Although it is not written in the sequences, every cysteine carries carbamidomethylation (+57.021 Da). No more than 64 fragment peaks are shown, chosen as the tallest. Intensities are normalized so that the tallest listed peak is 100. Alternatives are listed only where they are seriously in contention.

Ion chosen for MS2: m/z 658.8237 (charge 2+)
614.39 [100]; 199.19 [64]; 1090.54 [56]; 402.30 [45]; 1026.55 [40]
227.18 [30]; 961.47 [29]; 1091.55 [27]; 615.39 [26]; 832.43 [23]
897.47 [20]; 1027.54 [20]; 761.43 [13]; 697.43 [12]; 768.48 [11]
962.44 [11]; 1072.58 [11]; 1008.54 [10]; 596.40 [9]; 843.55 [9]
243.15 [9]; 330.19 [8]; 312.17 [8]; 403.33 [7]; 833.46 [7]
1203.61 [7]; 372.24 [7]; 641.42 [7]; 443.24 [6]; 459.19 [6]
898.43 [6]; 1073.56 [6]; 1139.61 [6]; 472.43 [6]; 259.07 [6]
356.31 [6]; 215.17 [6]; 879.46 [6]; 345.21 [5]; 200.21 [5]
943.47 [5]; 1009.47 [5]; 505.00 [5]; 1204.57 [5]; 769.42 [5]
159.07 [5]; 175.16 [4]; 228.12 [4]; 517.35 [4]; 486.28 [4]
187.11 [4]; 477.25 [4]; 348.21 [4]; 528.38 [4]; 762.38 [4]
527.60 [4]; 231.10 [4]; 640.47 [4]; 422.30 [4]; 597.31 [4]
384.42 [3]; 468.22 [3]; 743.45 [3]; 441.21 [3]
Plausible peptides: {"LLEEAM[+15.9949]PDGPTK": "high, 99%"}
Mods: oxidation on M6
Share of listed intensity explained: 67%
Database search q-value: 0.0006
Neutral mass: 1315.633 Da
Fragment matches: 199.19 (a2); 227.18 (b2); 231.10 (y2-NH3); 345.21 (y3); 356.31 (b3); 402.30 (y4); 403.33 (y4 M+1); 517.35 (y5); 528.38 (a5); 596.40 (y6-H2O); 614.39 (y6); 615.39 (y6 M+1); 743.45 (y7-H2O); 761.43 (y7); 762.38 (y7 M+1); 832.43 (y8); 833.46 (y8 M+1); 897.47 (b8-H2O); 898.43 (b8-H2O M+1); 943.47 (y9-H2O); 961.47 (y9); 962.44 (y9 M+1); 1072.58 (y10-H2O); 1090.54 (y10); 1091.55 (y10 M+1); 1203.61 (y11); 1204.57 (y11 M+1)

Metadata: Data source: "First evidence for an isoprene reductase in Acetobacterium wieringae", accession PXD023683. Sample details: organism: enrichment culture (Acetobacterium wieringae and Comamonas sp.); material: cells; medium: H2/bicarbonate minimal medium; treatment: isoprene; time: 10 days. The proteins were cleaved with trypsin. The fragmentation method was HCD, and the measurements were made on Orbitrap Fusion Lumos. Fragment tolerance: 0.5 m/z.